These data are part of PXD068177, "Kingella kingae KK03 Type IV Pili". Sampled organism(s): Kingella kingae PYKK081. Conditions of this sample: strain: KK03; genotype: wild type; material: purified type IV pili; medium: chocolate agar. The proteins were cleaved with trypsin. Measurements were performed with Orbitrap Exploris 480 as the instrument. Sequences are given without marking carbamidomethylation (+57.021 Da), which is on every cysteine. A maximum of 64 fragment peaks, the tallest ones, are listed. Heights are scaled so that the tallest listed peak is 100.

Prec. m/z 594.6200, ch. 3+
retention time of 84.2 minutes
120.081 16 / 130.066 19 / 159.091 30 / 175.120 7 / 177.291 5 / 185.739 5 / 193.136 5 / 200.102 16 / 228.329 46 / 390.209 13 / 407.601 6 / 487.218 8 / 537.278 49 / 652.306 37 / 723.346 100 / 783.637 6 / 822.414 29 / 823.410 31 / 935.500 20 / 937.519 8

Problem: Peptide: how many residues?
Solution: Length: 16 residues.

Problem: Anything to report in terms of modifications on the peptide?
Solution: No, none to report.

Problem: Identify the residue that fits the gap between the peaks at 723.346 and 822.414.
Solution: The separation is 99.068, consistent with valine (V) at residue mass 99.068.

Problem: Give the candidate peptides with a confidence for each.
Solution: AQADTSSWLVADFSQR (high, 99%)

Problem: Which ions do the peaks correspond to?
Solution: imm(F) at 120.08, imm(W) at 159.09, y1 at 175.12, b2 at 200.10, y3 at 390.21, b5 at 487.22, y4 at 537.28, y5 at 652.31, y6 at 723.35, y7 at 822.41, y8 at 935.50